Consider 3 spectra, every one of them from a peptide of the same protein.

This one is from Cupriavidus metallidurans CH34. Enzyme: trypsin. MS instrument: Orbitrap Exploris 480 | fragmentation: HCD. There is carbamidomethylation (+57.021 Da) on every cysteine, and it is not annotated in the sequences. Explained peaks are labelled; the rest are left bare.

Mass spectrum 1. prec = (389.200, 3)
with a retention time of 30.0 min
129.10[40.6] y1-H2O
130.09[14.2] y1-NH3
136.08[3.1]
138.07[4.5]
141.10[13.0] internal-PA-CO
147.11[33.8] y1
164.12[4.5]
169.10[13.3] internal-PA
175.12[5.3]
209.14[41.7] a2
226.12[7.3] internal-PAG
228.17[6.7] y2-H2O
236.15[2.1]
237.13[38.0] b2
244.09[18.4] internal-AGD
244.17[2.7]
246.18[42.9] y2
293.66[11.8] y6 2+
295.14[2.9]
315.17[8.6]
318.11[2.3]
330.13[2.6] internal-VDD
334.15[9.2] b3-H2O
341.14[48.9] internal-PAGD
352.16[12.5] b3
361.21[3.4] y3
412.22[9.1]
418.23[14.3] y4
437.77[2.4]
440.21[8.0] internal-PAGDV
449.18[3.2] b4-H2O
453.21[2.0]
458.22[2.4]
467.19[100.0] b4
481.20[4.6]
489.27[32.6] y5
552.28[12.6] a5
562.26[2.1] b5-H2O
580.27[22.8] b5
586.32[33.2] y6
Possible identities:
* HVDDLPAGDVK (99%)

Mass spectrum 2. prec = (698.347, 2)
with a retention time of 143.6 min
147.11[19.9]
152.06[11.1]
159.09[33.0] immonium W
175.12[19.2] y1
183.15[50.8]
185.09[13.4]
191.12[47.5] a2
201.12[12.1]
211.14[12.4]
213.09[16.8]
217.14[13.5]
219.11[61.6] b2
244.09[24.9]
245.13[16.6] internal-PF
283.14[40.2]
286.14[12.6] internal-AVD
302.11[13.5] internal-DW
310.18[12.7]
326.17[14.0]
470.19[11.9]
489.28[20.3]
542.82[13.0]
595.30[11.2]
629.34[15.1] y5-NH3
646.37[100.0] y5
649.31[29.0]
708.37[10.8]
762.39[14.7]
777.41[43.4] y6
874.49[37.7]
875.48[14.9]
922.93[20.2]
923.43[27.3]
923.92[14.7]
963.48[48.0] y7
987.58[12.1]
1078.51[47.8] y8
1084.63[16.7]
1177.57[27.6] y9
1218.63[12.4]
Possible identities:
* FAVDWMPFLNR (99%)

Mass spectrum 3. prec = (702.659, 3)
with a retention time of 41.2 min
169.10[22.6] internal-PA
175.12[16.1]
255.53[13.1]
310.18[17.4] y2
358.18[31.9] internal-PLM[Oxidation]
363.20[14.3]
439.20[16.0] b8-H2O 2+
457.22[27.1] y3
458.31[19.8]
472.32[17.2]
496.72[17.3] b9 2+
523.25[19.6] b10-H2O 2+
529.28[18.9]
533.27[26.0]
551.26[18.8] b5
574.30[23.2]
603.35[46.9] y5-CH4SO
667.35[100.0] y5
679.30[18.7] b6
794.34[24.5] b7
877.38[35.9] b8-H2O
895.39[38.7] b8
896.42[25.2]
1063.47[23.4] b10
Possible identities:
* LGHNEQDTPAM[Oxidation]TQPLM[Oxidation]YK (99%)

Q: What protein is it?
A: 2-oxoglutarate dehydrogenase E1 component (sucA, Q1LLP7).

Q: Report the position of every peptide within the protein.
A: HVDDLPAGDVK (290-300), LGHNEQDTPAMTQPLMYK (462-479), FAVDWMPFLNR (535-545).

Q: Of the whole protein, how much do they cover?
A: Covered residues: 40/950 (4%).